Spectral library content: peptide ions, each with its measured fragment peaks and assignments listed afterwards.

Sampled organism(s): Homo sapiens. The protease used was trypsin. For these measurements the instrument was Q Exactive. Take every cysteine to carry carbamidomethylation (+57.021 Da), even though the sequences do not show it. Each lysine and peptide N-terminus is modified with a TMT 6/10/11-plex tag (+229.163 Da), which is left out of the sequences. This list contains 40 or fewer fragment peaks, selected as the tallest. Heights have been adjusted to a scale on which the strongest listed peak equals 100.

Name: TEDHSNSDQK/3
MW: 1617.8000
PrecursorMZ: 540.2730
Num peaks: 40
110.071 84 H immonium
157.060 4
158.092 3
173.149 5
186.152 7
202.082 4 int(SN)
230.170 36 whole tag
299.062 4
301.058 10
331.217 7 b1
333.674 6
342.679 26
347.671 4 b4-H2O++
356.676 18 b4++
376.275 17 y1
377.190 3
386.196 3
391.187 8 b5-H2O++
400.193 6 b5++
425.698 3
432.265 3 a2
448.207 3 b6-H2O++
460.260 12 b2
477.287 4
487.306 12 y2-NH3
503.302 5
504.334 23 y2
531.296 5
532.301 6
548.279 6
549.727 3 b8-NH3++
575.287 100 b3
619.361 8 y3
684.351 3 a4
706.393 8 y4
712.345 5 b4
820.434 5 y5
907.463 3 y6
922.446 4
924.449 5
Confidence in the match: almost certain, 99%